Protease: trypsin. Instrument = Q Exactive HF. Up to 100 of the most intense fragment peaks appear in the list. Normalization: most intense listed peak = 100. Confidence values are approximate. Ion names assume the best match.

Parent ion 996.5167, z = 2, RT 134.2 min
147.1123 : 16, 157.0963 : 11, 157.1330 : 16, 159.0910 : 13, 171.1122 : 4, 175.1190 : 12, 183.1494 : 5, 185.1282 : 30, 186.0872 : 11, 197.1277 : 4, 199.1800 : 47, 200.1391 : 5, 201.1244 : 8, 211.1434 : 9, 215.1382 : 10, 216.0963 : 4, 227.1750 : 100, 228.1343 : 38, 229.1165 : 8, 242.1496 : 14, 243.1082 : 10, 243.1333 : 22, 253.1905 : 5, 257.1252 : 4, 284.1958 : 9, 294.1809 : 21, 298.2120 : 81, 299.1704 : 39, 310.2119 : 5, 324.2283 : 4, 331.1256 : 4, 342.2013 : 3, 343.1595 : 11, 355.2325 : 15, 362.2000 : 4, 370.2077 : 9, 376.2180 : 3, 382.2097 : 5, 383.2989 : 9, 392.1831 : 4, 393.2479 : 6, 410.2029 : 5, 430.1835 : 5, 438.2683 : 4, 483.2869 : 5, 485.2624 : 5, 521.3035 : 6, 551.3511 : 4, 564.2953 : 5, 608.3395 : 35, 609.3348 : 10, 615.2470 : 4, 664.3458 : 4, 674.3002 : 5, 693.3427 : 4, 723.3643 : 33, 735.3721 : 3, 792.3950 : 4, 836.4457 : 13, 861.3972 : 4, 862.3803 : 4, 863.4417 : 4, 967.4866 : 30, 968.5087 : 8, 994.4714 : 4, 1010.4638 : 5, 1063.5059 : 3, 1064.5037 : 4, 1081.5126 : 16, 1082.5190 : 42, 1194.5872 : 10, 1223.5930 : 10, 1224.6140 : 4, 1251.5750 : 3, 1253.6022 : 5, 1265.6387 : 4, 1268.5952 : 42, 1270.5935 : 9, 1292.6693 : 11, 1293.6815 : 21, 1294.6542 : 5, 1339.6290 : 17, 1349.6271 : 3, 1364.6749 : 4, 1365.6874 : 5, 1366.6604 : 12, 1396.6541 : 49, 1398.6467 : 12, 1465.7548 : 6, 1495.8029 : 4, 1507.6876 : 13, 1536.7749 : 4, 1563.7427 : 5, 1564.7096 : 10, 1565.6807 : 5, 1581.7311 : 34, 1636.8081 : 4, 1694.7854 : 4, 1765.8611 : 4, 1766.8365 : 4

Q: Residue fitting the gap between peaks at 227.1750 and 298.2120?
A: A difference of 71.0370 is observed; it matches alanine (A), residue mass 71.0371.

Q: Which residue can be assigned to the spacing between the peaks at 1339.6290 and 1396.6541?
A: Gap: 57.0251 | Match: glycine (G) | Residue mass: 57.0215

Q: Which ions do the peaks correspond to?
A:
mz,ion
147.1123,y1
294.1809,y2
393.2479,y3
521.3035,y4
608.3395,y5
723.3643,y6
836.4457,y7
967.4866,y8
1082.5190,y9
1268.5952,y10
1339.6290,y11
1396.6541,y12
1581.7311,y14
1765.8611,y16
227.1750,b2
298.2120,b3
376.2180,y3-NH3
1064.5037,y9-H2O
1251.5750,y10-NH3
1507.6876,y13-NH3
1564.7096,y14-NH3
199.1800,a2
157.1330,int LA-CO
171.1122,int LG
185.1282,int LA
186.0872,int GQ
200.1391,int QV-CO
201.1244,int ID-CO
216.0963,int SQ
228.1343,int QV
229.1165,int ID
242.1496,int ALG
243.1082,int GQG
257.1252,int QGA
299.1704,int LGQ
331.1256,int DSQ
355.2325,int LALG
370.2077,int ALGQ
159.0910,immonium W

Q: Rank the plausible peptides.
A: LLALGQGAWDMIDSQVFK - 99%

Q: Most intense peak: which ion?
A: The ion b2 gives the peak at m/z 227.1750; it corresponds to the first 2 residues (LL), charge 1+.

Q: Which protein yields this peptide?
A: Negative elongation factor B (NELFB, Q8WX92), residues 344 to 361.